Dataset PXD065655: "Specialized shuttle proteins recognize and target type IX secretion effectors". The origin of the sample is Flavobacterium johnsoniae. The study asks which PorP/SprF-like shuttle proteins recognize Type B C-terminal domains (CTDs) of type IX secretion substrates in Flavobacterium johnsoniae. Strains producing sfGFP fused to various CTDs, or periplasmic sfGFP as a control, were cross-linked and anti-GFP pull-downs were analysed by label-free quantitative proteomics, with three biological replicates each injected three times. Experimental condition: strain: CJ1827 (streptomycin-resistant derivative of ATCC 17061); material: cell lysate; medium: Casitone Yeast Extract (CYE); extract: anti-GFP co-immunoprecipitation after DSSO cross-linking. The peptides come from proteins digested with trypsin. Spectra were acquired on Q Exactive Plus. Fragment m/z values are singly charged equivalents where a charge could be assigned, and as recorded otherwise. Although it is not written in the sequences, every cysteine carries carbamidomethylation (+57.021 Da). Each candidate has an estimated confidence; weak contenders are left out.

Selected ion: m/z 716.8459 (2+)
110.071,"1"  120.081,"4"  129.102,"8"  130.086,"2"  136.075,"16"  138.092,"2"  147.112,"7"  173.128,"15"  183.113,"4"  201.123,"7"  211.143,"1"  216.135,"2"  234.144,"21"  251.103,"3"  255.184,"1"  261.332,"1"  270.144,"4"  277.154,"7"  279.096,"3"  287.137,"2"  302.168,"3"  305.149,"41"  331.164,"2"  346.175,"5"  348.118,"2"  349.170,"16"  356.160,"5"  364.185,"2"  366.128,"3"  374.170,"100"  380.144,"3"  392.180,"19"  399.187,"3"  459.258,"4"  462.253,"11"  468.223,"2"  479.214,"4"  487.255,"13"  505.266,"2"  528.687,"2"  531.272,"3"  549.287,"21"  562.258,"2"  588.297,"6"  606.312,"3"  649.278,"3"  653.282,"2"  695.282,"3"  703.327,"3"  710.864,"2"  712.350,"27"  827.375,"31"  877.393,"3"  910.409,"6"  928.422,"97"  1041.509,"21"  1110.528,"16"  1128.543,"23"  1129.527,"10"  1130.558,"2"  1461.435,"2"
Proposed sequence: (+27.99)-YLSLTDYSLDSK 85%
PTMs: formylation on the N-terminus; Chemical formula: C64H97N13O24; Calculated monoisotopic mass: 1431.6769 Da; Precursor mass error: +0.2 ppm; Intensity explained: 90%; Bonds covered: 10 of 11; Precursor neutral mass: 1431.677 Da
Peak identities: y1 = 147.112, y2 = 234.144, y3 = 349.170, y4 = 462.253, y5 = 549.287, y6 = 712.350, y7 = 827.375, y8 = 928.422, y9 = 1041.509, y10 = 1128.543, b2 = 305.149, b3 = 392.180, b4 = 505.266, b5 = 606.312, y1-H2O = 129.102, y1-NH3 = 130.086, y2-H2O = 216.135, y3-H2O = 331.164, y5-H2O = 531.272, y8-H2O = 910.409, y10-H2O = 1110.528, b2-H2O = 287.137, b3-H2O = 374.170, b4-H2O = 487.255, b5-H2O = 588.297, b6-H2O = 703.327, a2 = 277.154, a3 = 364.185, int. LS-CO = 173.128, int. LS-H2O = 183.113, int. LS = 201.123, int. YS = 251.103, int. DY = 279.096, int. SLT = 302.168, int. DYS-H2O = 348.118, int. DYS = 366.128, int. TDY = 380.144, int. DYSL = 479.214, Y immonium = 136.075